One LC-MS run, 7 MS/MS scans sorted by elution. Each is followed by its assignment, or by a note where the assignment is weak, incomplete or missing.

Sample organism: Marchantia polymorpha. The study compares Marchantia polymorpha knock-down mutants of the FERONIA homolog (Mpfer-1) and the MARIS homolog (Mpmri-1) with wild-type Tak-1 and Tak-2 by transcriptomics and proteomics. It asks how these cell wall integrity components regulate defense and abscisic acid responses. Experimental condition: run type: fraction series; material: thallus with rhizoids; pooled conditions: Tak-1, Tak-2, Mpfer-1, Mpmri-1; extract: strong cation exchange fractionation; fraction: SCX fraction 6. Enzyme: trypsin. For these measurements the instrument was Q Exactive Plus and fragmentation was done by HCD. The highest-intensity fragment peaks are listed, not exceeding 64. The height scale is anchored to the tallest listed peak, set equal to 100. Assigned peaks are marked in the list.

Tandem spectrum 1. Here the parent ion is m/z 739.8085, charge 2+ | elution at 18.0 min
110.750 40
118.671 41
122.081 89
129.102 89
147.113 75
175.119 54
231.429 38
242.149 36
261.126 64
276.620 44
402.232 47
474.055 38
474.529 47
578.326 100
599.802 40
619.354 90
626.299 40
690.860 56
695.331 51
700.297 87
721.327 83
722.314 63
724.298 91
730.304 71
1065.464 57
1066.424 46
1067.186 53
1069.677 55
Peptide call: unidentified

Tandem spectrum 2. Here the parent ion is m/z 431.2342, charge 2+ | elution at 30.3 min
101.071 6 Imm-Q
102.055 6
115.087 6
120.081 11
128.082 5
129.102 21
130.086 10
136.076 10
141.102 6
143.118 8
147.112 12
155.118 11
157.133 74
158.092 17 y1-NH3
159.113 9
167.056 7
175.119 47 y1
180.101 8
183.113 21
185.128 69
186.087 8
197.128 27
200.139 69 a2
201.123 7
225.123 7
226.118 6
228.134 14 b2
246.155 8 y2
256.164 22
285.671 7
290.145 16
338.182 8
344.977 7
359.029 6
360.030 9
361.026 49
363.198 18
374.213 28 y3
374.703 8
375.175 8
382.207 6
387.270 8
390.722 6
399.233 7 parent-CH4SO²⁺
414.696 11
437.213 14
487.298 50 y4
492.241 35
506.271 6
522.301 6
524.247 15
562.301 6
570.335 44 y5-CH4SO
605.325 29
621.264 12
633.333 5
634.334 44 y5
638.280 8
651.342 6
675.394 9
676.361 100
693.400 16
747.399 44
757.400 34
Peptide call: NLM(ox)IQAR, good, 90%
Calculated monoisotopic mass: 860.4538 Da
Error: +0.0 ppm
Bond coverage: 5 of 6
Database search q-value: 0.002
Probably mixed in: LAALESTR (2+, m/z 430.75): b2 185.128, b3 256.164, y3 363.198, y4 492.241, y5 605.325, y6 676.361, y7 747.399

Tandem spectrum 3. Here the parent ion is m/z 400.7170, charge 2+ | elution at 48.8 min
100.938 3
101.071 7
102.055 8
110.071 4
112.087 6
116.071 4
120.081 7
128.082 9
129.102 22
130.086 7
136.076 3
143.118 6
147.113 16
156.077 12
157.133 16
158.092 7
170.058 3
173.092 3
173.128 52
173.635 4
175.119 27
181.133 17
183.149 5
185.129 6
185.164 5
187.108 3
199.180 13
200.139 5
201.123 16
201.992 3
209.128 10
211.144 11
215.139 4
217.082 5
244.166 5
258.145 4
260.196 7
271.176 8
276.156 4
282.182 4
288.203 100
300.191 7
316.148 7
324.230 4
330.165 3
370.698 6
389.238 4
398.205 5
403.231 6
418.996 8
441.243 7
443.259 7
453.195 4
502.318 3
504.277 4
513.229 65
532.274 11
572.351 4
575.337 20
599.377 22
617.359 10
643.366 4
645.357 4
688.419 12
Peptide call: unknown

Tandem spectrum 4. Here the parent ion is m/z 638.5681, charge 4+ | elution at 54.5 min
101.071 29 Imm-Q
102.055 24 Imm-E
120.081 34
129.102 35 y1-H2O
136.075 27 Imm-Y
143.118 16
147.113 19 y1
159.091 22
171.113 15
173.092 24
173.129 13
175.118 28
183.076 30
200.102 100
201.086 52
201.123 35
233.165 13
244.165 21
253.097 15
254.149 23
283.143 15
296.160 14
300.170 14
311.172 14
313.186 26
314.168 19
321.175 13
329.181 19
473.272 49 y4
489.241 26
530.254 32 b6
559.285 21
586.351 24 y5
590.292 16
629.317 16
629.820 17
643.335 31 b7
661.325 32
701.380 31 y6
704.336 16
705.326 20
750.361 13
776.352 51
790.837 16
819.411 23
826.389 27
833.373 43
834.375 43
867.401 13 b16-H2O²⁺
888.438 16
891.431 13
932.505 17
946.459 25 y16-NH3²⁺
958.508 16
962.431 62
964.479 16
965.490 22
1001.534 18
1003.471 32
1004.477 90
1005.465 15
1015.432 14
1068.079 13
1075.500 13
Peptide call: KSAEGGLQEDSQYKETVDLPQTK, good, 90%
Calculated monoisotopic mass: 2550.2449 Da
Error: -0.6 ppm
Bond coverage: 6 of 22
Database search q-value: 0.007

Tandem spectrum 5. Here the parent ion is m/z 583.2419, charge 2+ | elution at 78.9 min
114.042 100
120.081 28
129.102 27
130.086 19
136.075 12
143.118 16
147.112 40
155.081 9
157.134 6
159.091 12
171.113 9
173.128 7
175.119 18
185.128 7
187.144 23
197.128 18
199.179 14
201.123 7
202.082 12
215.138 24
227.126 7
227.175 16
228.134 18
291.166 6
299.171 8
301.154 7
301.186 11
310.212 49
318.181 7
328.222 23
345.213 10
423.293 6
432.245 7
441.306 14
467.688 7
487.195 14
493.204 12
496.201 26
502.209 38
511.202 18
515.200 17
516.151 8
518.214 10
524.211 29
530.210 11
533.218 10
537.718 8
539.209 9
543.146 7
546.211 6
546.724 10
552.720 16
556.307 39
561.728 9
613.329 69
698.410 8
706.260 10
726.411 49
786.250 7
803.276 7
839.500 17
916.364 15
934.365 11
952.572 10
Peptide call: unassigned

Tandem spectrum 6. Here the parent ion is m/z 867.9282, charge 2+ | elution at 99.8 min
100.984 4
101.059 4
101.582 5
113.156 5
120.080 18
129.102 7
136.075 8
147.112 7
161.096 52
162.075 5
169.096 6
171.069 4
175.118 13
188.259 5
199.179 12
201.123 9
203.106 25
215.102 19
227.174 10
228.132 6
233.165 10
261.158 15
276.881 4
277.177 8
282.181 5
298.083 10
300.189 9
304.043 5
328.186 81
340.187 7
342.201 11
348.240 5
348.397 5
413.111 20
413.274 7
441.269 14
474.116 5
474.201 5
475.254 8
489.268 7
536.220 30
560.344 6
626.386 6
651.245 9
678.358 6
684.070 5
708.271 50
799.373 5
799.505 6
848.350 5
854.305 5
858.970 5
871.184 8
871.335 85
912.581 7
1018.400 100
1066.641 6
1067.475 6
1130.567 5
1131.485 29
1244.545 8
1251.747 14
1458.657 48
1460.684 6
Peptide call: unassigned

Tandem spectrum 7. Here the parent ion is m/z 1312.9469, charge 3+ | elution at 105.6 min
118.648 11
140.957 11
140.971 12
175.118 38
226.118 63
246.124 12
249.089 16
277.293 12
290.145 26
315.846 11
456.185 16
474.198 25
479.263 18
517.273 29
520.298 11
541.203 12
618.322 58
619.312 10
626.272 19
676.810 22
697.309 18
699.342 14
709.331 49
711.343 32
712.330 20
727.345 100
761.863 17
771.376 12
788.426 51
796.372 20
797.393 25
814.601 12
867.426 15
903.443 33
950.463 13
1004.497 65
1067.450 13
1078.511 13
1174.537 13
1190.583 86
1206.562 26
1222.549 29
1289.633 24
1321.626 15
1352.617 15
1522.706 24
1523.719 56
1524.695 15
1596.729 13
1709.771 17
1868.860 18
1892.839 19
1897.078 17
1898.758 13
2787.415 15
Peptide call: none found